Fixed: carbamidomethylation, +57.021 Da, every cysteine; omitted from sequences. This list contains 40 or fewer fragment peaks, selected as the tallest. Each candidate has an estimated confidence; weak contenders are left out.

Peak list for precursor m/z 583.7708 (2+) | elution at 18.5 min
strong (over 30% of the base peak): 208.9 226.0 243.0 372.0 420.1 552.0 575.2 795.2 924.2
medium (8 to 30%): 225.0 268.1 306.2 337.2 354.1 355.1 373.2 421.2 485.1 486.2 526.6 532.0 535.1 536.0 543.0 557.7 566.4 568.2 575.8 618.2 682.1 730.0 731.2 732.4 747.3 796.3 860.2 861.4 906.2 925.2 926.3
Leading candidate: NKELM[Oxidation]DNMR
Confidence: confident
Could also be: none
Modifications: oxidation on M5
Molecular formula: C45H79N15O17S2
Intensity explained: 56%
Observed mass: 1165.527 Da
Order not fixed by the main ion series: N7-R9
Fragment matches: 420.1 -> y3 | 535.1 -> y4 | 268.1 -> y4^2 | 682.1 -> y5 | 795.2 -> y6 | 924.2 -> y7 | 526.6 -> y8^2 | 243.0 -> b2 | 372.0 -> b3 | 485.1 -> b4 | 747.3 -> b6 | 906.2 -> y7-18 | 225.0 -> b2-18 | 226.0 -> b2-17 | 354.1 -> b3-18 | 373.2 -> b3 13C | 421.2 -> y3 13C | 536.0 -> y4 13C | 796.3 -> y6 13C | 925.2 -> y7 13C

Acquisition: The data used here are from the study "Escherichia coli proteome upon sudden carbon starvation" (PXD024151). Species of origin: Escherichia coli. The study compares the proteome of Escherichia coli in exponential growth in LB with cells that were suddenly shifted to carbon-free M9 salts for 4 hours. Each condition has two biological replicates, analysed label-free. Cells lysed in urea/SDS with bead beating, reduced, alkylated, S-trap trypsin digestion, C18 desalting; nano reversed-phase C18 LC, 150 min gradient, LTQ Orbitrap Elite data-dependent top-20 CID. Conditions of this sample: material: cells. enzyme=trypsin. Note that the data were acquired on LTQ Orbitrap Elite with CID fragmentation. Fragment tolerance: 0.5 m/z.